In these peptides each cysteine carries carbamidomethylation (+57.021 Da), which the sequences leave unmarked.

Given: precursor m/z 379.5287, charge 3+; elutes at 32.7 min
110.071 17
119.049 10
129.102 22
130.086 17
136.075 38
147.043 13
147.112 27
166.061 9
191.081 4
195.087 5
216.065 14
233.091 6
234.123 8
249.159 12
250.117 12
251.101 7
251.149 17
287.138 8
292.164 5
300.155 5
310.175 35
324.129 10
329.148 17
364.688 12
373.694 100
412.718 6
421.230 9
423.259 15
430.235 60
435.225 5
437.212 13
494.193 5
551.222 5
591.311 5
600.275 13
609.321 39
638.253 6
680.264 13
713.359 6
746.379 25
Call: NYIHGELYK, firm, 99%
PTMs: none
Chemical formula: C53H77N13O15
Precursor error: -1.7 ppm
Intensity explained: 74%
Cleavages seen: 6 of 8
Protein match: Cell surface A33 antigen (GPA33, Q99795)
Species: Homo sapiens
Fragment ions: immonium H = 110.07, y1-H2O = 129.10, y1-NH3 = 130.09, immonium Y = 136.08, y1 = 147.11, internal HG = 195.09, a2 = 250.12, internal IH = 251.15, y2-H2O = 292.16, internal GEL = 300.16, y2 = 310.18, internal HGE = 324.13, y6-H2O(2+) = 364.69, y6(2+) = 373.69, y7-H2O(2+) = 421.23, y3 = 423.26, y7(2+) = 430.24, internal IHGE = 437.21, y5-H2O = 591.31, y5 = 609.32, y6 = 746.38

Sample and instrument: The biological source of the sample is Homo sapiens. Digestion was done with trypsin. Fragmentation was carried out by HCD.